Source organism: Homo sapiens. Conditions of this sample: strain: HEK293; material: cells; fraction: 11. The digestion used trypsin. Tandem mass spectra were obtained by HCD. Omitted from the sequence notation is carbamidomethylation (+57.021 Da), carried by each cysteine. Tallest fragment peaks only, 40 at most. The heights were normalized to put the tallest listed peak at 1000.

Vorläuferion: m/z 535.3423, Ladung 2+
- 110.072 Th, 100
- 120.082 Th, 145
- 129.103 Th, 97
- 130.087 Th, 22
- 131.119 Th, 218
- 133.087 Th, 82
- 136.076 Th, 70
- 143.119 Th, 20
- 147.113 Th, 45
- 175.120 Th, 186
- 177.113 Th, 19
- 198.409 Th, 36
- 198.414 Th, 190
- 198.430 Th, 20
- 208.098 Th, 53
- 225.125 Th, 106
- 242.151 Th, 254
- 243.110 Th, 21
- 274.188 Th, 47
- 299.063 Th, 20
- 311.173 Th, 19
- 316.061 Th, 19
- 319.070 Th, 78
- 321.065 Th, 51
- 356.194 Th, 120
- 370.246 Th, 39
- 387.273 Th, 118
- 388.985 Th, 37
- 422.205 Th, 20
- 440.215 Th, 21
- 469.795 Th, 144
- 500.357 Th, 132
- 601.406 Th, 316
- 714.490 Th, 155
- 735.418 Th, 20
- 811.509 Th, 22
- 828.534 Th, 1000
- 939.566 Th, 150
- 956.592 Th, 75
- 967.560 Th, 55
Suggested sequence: IQNLTILVR - 99%
Molecular formula: C48H88N14O13
Calculated mass: 1068.6655 Da
Error: +4.2 ppm
Intensity explained: 66%
Backbone bonds with an ion: 8 of 8
Taxon: Homo sapiens
Measured neutral mass: 1068.670 Da
Residues whose order the peaks leave open: none
Fragment annotation:
- 110.072 Th, 100 = ?
- 120.082 Th, 145 = ?
- 129.103 Th, 97 = ?
- 130.087 Th, 22 = ?
- 131.119 Th, 218 = ?
- 133.087 Th, 82 = ?
- 136.076 Th, 70 = ?
- 143.119 Th, 20 = ?
- 147.113 Th, 45 = ?
- 175.120 Th, 186 = y1
- 177.113 Th, 19 = ?
- 198.409 Th, 36 = ?
- 198.414 Th, 190 = ?
- 198.430 Th, 20 = ?
- 208.098 Th, 53 = ?
- 225.125 Th, 106 = b2-NH3
- 242.151 Th, 254 = b2
- 243.110 Th, 21 = internal-QN
- 274.188 Th, 47 = y2
- 299.063 Th, 20 = ?
- 311.173 Th, 19 = ?
- 316.061 Th, 19 = ?
- 319.070 Th, 78 = ?
- 321.065 Th, 51 = ?
- 356.194 Th, 120 = b3
- 370.246 Th, 39 = y3-NH3
- 387.273 Th, 118 = y3
- 388.985 Th, 37 = ?
- 422.205 Th, 20 = ?
- 440.215 Th, 21 = ?
- 469.795 Th, 144 = y8-H2O++
- 500.357 Th, 132 = y4
- 601.406 Th, 316 = y5
- 714.490 Th, 155 = y6
- 735.418 Th, 20 = ?
- 811.509 Th, 22 = y7-NH3
- 828.534 Th, 1000 = y7
- 939.566 Th, 150 = y8-NH3
- 956.592 Th, 75 = y8
- 967.560 Th, 55 = ?